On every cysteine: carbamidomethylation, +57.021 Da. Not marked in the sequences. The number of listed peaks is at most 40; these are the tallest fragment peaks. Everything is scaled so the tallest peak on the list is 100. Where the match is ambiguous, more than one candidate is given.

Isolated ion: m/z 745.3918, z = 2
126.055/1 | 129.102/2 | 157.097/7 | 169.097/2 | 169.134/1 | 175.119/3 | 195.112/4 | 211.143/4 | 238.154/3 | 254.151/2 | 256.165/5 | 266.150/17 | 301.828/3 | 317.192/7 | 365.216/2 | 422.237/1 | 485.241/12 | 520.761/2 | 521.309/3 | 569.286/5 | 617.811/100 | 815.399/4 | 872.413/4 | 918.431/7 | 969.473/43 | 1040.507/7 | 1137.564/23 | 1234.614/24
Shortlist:
* GVVPPAPGPQASDAAR - firm
Mods: none | Molecular formula: C64H104N20O21 | Mass error: +0.4 ppm | Bonds covered: 9 of 15 | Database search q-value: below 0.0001 | Specificity: one end was not made by the enzyme | Stretches of unproven order: G1-V2, P9-D13
Fragment assignments:
126.055/1 <n/a> | 129.102/2 <a2> | 157.097/7 <b2> | 169.097/2 <internal PA> | 169.134/1 <n/a> | 175.119/3 <y1> | 195.112/4 <internal PP> | 211.143/4 <n/a> | 238.154/3 <b3-H2O> | 254.151/2 <n/a> | 256.165/5 <b3> | 266.150/17 <internal PPA> | 301.828/3 <n/a> | 317.192/7 <y3> | 365.216/2 <internal VPPA> | 422.237/1 <n/a> | 485.241/12 <y10²⁺> | 520.761/2 <y11²⁺> | 521.309/3 <b6> | 569.286/5 <y12²⁺> | 617.811/100 <y13²⁺> | 815.399/4 <y8> | 872.413/4 <y9> | 918.431/7 <n/a> | 969.473/43 <y10> | 1040.507/7 <y11> | 1137.564/23 <y12> | 1234.614/24 <y13>

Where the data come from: Material from Sordaria macrospora was analysed. Sample details: strain: R19027 (wild type); genotype: wild type; genome: PRJNA391581; material: mycelium; time: 7 days; medium: BMM liquid medium; method: trypsin digestion, pH 8. Peptides were generated by digestion with trypsin.